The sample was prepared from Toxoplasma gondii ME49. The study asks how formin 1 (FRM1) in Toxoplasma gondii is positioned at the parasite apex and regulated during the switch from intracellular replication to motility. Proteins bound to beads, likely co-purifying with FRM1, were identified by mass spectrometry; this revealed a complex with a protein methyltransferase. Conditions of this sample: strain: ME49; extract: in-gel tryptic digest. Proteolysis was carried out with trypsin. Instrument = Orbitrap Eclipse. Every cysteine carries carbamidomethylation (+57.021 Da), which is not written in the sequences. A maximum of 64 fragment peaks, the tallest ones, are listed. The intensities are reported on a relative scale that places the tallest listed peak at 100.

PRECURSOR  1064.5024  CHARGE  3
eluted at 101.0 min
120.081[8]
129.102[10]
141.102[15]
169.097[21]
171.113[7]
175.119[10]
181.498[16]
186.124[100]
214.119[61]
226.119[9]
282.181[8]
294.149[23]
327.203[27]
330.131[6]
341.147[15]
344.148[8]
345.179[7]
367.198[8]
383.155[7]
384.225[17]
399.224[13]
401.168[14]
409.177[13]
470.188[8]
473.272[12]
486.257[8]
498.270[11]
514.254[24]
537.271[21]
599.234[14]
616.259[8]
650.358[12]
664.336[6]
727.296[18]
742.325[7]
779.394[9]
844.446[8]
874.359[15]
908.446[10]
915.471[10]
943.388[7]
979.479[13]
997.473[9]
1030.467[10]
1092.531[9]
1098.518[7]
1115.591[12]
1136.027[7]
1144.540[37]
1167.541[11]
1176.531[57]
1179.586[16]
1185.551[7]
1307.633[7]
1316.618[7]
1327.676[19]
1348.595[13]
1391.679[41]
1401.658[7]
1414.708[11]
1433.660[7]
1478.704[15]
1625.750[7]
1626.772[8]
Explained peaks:
mz,ion
294.15,y2 +M[Oxidation]K
409.18,y3 +D
537.27,y4 +K
650.36,y5 +I
779.39,y6 +E
908.45,y7 +E
979.48,y8 +A
1179.59,y10 +SL
1391.68,y12 +PD
1478.70,y13 +S
1176.53,y21++
214.12,b2 +NV
327.20,b3 +L
384.23,b4 +G
129.10,y1-H2O
345.18,y3-CH4SO
473.27,y4-CH4SO
844.45,y7-CH4SO
1115.59,y10-CH4SO
1327.68,y12-CH4SO
1414.71,y13-CH4SO
1144.54,y21-CH4SO++
1167.54,y21-H2O++
367.20,b4-NH3
186.12,a2
141.10,internal-PA-CO
169.10,internal-PA
171.11,internal-LG
226.12,internal-PAG
282.18,internal-LPA
330.13,internal-AEE
341.15,internal-PAGD
344.15,internal-LDD
399.22,internal-LGLD
401.17,internal-GLDD
470.19,internal-PAGDE
486.26,internal-EIKD
599.23,internal-PAGDEE
120.08,Imm-F
Match: NVLGLDDLPAGDEEQFSPDSLAEEIKDM[Oxidation]K
Confidence: 99%
Other possibilities: none found
Monoisotopic mass: 3190.4864 Da
Precursor error: -0.3 ppm
Share of listed intensity explained: 75%
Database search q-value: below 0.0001
From protein: Dynein heavy chain, cytoplasmic (TGME49_294550, S8FCG7)
Residues: 1377-1405
Organism: Toxoplasma gondii
Residues the ladder does not order: N1-V2, L5-L8, P9-F16, P18-D19, S20-L21, M28-K29